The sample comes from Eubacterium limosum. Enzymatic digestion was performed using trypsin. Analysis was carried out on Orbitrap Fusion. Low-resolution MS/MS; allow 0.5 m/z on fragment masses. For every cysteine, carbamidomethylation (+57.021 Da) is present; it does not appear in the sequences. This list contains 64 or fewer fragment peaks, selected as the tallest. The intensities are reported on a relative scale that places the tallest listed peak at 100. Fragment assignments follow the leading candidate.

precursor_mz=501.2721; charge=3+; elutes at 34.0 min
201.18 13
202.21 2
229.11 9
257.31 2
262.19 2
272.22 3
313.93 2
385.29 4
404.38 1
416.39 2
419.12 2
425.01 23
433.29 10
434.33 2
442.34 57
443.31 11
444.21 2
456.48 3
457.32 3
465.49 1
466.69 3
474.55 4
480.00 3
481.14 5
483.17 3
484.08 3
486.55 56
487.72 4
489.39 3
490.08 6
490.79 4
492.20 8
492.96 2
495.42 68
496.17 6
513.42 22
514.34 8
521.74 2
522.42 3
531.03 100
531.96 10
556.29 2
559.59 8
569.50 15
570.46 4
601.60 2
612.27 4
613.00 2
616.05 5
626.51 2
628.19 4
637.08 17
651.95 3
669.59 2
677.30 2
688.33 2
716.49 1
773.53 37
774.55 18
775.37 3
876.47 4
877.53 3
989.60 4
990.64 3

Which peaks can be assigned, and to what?
- 262.19: b2
- 272.22: y2
- 385.29: y3
- 442.34: y4
- 443.31: y4 isotope
- 486.55: b9-H2O 2+
- 513.42: y5
- 514.34: y5 isotope
- 531.03: b10 2+
- 616.05: b12 2+
- 626.51: y6
- 876.47: b8
- 877.53: b8 isotope
- 989.60: b9
- 990.64: b9 isotope

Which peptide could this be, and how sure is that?
#1 FNDLDLGTIAGLPR - almost certain